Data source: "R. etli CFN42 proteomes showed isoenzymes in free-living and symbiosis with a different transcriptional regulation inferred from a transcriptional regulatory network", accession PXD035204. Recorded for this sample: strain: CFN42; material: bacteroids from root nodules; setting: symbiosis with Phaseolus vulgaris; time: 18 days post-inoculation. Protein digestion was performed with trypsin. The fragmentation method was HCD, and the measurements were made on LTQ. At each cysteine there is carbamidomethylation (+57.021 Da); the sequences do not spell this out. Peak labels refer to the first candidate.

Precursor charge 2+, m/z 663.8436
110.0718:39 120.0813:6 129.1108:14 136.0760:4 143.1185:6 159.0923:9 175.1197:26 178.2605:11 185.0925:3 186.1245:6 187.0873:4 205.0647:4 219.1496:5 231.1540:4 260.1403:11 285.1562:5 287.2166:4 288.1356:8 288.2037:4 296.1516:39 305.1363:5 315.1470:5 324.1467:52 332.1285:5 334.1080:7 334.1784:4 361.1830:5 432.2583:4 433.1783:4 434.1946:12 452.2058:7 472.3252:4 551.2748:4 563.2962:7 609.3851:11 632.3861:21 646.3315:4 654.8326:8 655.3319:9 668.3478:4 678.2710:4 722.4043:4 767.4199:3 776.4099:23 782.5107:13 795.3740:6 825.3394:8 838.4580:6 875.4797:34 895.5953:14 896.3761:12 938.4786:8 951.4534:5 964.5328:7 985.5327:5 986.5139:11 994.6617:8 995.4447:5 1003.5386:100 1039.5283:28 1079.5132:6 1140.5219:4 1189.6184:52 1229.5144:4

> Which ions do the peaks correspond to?
* 110.0718 = imm. H
* 159.0923 = imm. W
* 175.1197 = y1
* 296.1516 = a2
* 315.1470 = internal WQ
* 324.1467 = b2
* 432.2583 = y4
* 434.1946 = b3-18
* 452.2058 = b3
* 551.2748 = b4
* 563.2962 = y5
* 654.8326 = precursor-18^2
* 655.3319 = precursor-17^2
* 776.4099 = y7
* 875.4797 = y8
* 985.5327 = y9-18
* 986.5139 = y9-17
* 1003.5386 = y9
* 1189.6184 = y10

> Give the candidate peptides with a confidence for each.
{"HWQVNVMSAVR": "99%"}

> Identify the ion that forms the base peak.
The peak at m/z 1003.5386 belongs to y9, i.e. the last 9 residues (QVNVMSAVR), charge 1+.

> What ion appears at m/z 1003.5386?
m/z 1003.5386 is assigned as y9, that is, the last 9 residues (QVNVMSAVR), charge 1+.

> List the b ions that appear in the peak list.
b2, b3 and b4.